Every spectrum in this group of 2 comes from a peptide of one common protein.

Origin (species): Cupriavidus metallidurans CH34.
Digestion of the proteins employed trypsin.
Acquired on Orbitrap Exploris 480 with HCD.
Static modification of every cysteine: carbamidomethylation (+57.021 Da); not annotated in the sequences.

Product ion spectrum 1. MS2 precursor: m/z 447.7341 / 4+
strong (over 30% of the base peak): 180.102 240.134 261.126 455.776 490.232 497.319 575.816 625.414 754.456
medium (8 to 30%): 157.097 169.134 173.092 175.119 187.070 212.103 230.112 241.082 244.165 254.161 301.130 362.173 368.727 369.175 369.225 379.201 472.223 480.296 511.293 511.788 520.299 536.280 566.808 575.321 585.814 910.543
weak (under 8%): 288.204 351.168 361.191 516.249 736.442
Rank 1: IM[+15.9949]TQMQEGVEKPRPK
How sure: 99%
Other contenders: -
Identified fragments: 157.097: internal GV, 187.070: internal EG, 212.103: internal TQ-H2O, 230.112: internal TQ, 244.165: y2+, 254.161: internal PR, 261.126: b2+, 362.173: b3+, 368.727: y6-H2O++, 455.776: y8++, 472.223: b4-H2O+, 480.296: y4-NH3+, 490.232: b4+, 497.319: y4+, 511.293: y9-H2O++, 511.788: y9-NH3++, 520.299: y9++, 575.321: y10-H2O++, 575.816: y10-NH3++, 625.414: y5+, 736.442: y6-H2O+, 754.456: y6+, 910.543: y8+

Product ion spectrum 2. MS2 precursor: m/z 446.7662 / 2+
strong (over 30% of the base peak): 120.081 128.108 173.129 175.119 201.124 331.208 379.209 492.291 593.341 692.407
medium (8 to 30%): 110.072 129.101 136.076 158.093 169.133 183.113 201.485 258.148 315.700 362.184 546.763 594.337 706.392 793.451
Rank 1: VTVTIFGR
How sure: 99%
Other contenders: -
Identified fragments: 120.081: imm. F, 158.093: y1-NH3+, 173.129: a2+, 175.119: y1+, 183.113: b2-H2O+, 201.124: b2+, 362.184: y3-NH3+, 379.209: y3+, 492.291: y4+, 593.341: y5+, 692.407: y6+, 793.451: y7+

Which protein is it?
Transcription termination/antitermination protein NusG (nusG, Q1LI15).

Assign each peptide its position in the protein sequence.
IMTQMQEGVEKPRPK (123-137), VTVTIFGR (172-179).

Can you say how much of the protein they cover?
Of 193 residues, they cover 23 (12%).